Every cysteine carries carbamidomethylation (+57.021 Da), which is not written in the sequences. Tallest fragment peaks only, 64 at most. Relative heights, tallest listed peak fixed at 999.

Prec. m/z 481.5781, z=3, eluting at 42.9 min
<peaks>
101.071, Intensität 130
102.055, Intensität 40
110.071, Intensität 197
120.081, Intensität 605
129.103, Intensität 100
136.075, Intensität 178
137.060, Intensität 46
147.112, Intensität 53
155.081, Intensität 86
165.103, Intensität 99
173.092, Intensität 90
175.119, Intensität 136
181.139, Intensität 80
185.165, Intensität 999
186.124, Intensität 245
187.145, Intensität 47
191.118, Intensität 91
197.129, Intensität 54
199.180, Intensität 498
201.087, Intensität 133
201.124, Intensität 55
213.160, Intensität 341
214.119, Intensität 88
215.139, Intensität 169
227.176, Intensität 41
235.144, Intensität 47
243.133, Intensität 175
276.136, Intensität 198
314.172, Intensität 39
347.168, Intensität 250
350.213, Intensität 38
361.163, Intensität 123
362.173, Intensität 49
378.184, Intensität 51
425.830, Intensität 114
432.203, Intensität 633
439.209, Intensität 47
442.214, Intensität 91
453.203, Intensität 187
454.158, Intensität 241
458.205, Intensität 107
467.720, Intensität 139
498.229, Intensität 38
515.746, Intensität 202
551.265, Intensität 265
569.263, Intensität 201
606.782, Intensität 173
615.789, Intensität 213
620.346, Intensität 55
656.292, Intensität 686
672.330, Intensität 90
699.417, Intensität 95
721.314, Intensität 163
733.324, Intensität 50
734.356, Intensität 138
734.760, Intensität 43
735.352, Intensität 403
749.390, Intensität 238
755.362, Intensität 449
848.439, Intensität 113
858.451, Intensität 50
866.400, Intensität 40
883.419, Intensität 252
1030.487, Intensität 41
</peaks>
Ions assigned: 185.165 is a2, 656.292 is y5, 432.203 is y3, 120.081 is imm. F, 755.362 is y6, 213.160 is b2, 551.265 is y9++, 883.419 is y7, 615.789 is y10++, 515.746 is y8++, 569.263 is y4, 276.136 is int. FQ, 110.071 is imm. H, 243.133 is int. LE, 606.782 is y10-H2O++, 215.139 is int. LE-CO, 175.119 is y1, 201.087 is int. EA, 101.071 is imm. Q, 442.214 is y7++, 672.330 is y11++, 173.092 is int. EA-CO, 378.184 is y6++, 1030.487 is y8, 866.400 is y7-NH3, 102.055 is imm. E, 314.172 is int. LEA
Leading candidate: VLEAFQVSHPCR [high]
Mods: only the fixed ones; Monoisotopic mass: 1441.7136 Da; Precursor mass error: -0.8 ppm; Explained intensity: 60%; Protein: Maleylacetoacetate isomerase (GSTZ1, O43708); Taxon: Homo sapiens; Precursor neutral mass: 1441.712 Da; Order not fixed by the main ion series: P10-C11

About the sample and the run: The sample was taken from Homo sapiens. Experimental condition: run type: fraction series; material: primary fibroblasts, quiescent; genotype: mixed 1:1: Atg5 knockout and wild type with vector; method: SILAC 13C6 Arg/Lys heavy (wild type) vs light (Atg5-/-), high-pH fractionation, Q Exactive; silac mix: heavy wild type plus vector, light Atg5-/-; fraction: fraction 6. The data were collected using HCD fragmentation.